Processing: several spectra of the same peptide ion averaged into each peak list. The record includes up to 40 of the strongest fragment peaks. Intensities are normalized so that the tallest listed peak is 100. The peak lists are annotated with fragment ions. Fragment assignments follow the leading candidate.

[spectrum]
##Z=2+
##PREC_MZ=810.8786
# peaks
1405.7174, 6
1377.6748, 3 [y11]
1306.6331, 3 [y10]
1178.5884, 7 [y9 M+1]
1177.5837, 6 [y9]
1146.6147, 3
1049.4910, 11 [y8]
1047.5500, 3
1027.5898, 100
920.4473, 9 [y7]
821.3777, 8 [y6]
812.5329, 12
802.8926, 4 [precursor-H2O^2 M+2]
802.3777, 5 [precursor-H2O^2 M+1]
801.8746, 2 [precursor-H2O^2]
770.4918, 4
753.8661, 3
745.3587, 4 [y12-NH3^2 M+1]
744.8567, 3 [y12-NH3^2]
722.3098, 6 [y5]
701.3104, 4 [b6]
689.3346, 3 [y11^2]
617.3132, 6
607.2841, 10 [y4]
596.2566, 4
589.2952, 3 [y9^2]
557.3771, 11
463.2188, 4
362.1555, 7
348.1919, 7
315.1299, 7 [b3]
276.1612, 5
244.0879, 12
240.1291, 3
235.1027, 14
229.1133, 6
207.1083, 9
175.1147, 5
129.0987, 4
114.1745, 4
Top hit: DQAEKEVVDWE[Oxidation]TR (prob. 99%)
Mods: oxidation on E11 | Calculated mass: 1619.7427 Da | Cleavages seen: 8 of 12 | Protein match: UPF0337 protein YjbJ (yjbJ, P68206) | Organism: Escherichia coli | Stretches of unproven order: D1-Q2, W10-R13

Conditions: The sample under study is from Escherichia coli. MS/MS fragmentation: HCD.